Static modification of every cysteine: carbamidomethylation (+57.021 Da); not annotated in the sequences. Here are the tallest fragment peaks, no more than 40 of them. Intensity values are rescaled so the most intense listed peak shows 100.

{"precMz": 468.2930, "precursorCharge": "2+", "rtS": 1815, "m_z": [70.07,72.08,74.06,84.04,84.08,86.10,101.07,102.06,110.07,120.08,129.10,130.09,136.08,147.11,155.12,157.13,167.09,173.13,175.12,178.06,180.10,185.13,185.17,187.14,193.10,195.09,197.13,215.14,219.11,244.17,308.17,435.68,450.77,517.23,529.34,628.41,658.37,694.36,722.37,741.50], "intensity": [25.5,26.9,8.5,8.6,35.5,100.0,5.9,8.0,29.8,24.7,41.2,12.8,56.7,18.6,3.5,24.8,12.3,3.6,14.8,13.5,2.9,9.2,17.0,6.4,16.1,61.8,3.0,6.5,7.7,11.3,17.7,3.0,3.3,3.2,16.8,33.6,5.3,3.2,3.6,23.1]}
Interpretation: GHIVAAVLR
How sure: 0.95
Runners-up: none found
Mass error: +0.2 ppm
Explained intensity: 46%
Backbone bonds with an ion: 4 of 8
Source protein: Phenylalanine--tRNA ligase beta subunit (A0A7M6UUY0)
Protein positions: 118-126
Species: Nasonia vitripennis
Stretches of unproven order: G1-H2, A5-L8
Peak annotations:
- y1, 175.12
- y5, 529.34
- y6, 628.41
- y7, 741.50
- b2, 195.09
- b3, 308.17
- a2, 167.09
- imm V, 72.08
- imm L/I, 86.10
- imm H, 110.07

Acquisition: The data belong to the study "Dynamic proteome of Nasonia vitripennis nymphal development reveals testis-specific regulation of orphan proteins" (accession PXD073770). Biological source: Nasonia vitripennis. The digestion used trypsin. Note that the instrument was Q Exactive HF.